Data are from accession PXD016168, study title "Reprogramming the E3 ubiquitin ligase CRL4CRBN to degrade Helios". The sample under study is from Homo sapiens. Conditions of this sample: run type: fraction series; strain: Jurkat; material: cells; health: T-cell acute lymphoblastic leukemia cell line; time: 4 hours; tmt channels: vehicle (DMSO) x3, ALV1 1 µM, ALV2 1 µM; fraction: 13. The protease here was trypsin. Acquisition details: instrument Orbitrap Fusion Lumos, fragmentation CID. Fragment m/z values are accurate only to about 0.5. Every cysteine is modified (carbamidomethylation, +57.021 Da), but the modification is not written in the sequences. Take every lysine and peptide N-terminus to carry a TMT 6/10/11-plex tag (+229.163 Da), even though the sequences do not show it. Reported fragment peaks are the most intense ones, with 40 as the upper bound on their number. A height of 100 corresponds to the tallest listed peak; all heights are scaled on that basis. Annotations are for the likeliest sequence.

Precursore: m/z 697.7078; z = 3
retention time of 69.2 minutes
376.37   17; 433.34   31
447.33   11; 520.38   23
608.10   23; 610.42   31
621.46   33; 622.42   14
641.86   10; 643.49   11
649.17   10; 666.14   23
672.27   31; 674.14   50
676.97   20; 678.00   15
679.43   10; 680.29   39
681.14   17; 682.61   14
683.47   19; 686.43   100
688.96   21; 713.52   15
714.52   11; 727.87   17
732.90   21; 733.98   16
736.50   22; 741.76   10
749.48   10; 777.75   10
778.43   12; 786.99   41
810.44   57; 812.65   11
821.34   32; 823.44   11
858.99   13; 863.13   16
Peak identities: 376.37 is y1; 433.34 is y2; 520.38 is y3; 608.10 is b11²⁺; 621.46 is y4; 622.42 is y4 isotope; 672.27 is b12²⁺; 713.52 is b5; 749.48 is y5
Interpretation: IGDVVGSS(+27.99)GANQQTSGK (prob. 20%); alternatively IGDVVGS(+27.99)SGANQQTSGK (prob. 20%)